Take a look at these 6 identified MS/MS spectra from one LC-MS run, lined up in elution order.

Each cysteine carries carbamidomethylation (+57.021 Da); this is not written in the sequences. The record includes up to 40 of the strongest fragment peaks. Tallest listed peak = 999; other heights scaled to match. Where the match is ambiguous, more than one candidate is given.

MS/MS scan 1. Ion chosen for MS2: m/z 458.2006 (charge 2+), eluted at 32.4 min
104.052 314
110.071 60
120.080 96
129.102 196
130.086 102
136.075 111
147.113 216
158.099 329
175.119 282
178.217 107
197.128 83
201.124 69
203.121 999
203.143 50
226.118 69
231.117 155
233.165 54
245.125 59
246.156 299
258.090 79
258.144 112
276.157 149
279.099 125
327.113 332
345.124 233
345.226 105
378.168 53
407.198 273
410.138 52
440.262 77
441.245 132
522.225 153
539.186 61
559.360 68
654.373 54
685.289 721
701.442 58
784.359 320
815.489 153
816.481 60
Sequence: MVYDMEK
Est. probability: 0.99
Elemental formula: C39H62N8O13S2
Matched intensity: 59%
Observed mass: 914.387 Da
Order not fixed by the main ion series: none
Ion assignments: 104.05 imm(M), 129.10 y1-H2O, 130.09 y1-NH3, 136.08 imm(Y), 147.11 y1, 203.12 a2, 231.12 b2, 258.14 y2-H2O, 276.16 y2, 279.10 internal-YD, 378.17 internal-VYD, 407.20 y3, 410.14 internal-YDM, 522.23 y4, 539.19 internal-YDME, 685.29 y5, 784.36 y6

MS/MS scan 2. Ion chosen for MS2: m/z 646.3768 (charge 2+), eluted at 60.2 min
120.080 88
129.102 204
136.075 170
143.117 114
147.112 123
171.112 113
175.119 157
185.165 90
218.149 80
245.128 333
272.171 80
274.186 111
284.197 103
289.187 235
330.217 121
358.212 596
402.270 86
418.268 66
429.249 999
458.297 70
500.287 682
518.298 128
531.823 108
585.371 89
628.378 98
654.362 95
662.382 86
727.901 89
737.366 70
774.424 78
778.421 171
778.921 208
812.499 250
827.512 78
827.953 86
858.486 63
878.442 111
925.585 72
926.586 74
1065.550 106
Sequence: TQHLSLQVPLR
Est. probability: 0.90
Elemental formula: C57H98N18O16
Matched intensity: 10%
Observed mass: 1290.739 Da
Order not fixed by the main ion series: T1-Q2, S5-L10
Ion assignments: 175.12 y1, 531.82 y9 2+, 812.50 y7, 925.59 y8, 926.59 y8 iso1

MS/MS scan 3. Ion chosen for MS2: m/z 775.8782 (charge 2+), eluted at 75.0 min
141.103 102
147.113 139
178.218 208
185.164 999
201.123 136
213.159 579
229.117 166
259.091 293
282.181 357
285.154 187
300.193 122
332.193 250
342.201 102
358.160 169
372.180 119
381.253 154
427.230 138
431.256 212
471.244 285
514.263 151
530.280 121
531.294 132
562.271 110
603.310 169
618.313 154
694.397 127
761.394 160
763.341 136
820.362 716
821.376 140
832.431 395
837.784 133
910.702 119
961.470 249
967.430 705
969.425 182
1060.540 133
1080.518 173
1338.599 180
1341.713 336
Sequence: IVEELFGCGDVNAK
Est. probability: 0.99
Elemental formula: C67H107N17O23S
Matched intensity: 57%
Observed mass: 1549.742 Da
Order not fixed by the main ion series: I1-V2, G9-V11, N12-A13
Ion assignments: 147.11 y1, 185.16 a2, 201.12 y2-NH3, 213.16 b2, 229.12 internal-VE, 259.09 internal-EE, 285.15 internal-VNA, 332.19 y3, 342.20 b3, 358.16 internal-VEE, 471.24 b4, 603.31 y6, 763.34 y7, 820.36 y8, 967.43 y9, 1080.52 y10, 1338.60 y12

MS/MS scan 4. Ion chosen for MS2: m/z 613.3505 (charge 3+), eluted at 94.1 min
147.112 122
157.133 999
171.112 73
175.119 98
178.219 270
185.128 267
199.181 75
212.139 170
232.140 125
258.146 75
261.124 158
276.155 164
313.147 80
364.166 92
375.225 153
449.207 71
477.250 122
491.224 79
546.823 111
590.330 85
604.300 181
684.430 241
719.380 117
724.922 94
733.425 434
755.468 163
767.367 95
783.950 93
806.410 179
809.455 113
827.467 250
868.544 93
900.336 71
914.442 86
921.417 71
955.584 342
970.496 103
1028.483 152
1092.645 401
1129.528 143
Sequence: ALSTPYIHSLAPIVVEK
Est. probability: 0.99
Elemental formula: C86H140N20O24
Matched intensity: 62%
Observed mass: 1837.030 Da
Order not fixed by the main ion series: A1-L2, P5-I7, P12-V14
Ion assignments: 147.11 y1, 157.13 a2, 185.13 b2, 258.15 y2-H2O, 261.12 internal-PY, 276.16 y2, 375.23 y3, 449.21 internal-STPY, 546.82 y10 2+, 684.43 y6, 733.43 y13 2+, 755.47 y7, 783.95 y14 2+, 827.47 y15 2+, 868.54 y8, 955.58 y9, 970.50 b9, 1092.65 y10

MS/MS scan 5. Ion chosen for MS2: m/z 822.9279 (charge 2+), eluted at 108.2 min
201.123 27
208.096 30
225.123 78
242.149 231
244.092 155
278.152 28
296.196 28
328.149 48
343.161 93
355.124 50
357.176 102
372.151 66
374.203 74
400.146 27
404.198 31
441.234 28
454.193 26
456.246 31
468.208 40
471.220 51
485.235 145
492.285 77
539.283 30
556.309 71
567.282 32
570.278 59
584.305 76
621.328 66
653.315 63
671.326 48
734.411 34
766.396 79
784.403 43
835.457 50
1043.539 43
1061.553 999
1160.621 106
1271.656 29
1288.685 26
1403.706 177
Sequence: LQDQVPETIETLMK
Est. probability: 0.99
Elemental formula: C71H121N17O25S
Matched intensity: 85%
Observed mass: 1643.841 Da
Order not fixed by the main ion series: L1-Q2, P6-E7, T11-L12, M13-K14
Ion assignments: 225.12 b2-NH3, 242.15 b2, 244.09 internal-QD, 278.15 y2, 328.15 internal-PET, 343.16 internal-DQV, 357.18 b3, 372.15 internal-QDQ, 441.23 internal-PETI, 468.21 b4-NH3, 471.22 internal-QDQV, 485.24 b4, 492.29 y4, 556.31 a5, 567.28 b5-NH3, 570.28 internal-PETIE, 584.31 b5, 621.33 y5, 671.33 internal-PETIET, 734.41 y6, 835.46 y7, 1043.54 y9-H2O, 1061.55 y9, 1160.62 y10, 1271.66 y11-NH3, 1288.69 y11, 1403.71 y12

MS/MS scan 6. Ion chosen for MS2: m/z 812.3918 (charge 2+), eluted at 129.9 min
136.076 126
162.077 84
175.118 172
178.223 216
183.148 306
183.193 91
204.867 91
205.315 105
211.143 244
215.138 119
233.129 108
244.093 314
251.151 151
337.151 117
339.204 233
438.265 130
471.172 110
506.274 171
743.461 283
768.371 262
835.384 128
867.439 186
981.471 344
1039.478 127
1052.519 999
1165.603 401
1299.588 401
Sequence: GDANTIANVFDTVMR
Est. probability: 0.99
Elemental formula: C68H110N20O24S
Matched intensity: 44%
Observed mass: 1622.769 Da
Order not fixed by the main ion series: G1-A3, N4-T5, A7-N8, F10-D11, T12-M14
Ion assignments: 175.12 y1, 215.14 internal-TI, 244.09 b3, 506.27 y4, 768.37 y6, 867.44 y7, 1052.52 y9, 1165.60 y10

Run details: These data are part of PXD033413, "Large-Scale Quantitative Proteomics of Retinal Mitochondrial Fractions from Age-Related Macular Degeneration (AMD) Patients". Sample from Homo sapiens. Sample details: material: retinal pigment epithelium, organelle-enriched fraction; clinical group: no AMD (Minnesota Grading System stage 1). Digestion: trypsin. Which instrument? Orbitrap Fusion Lumos.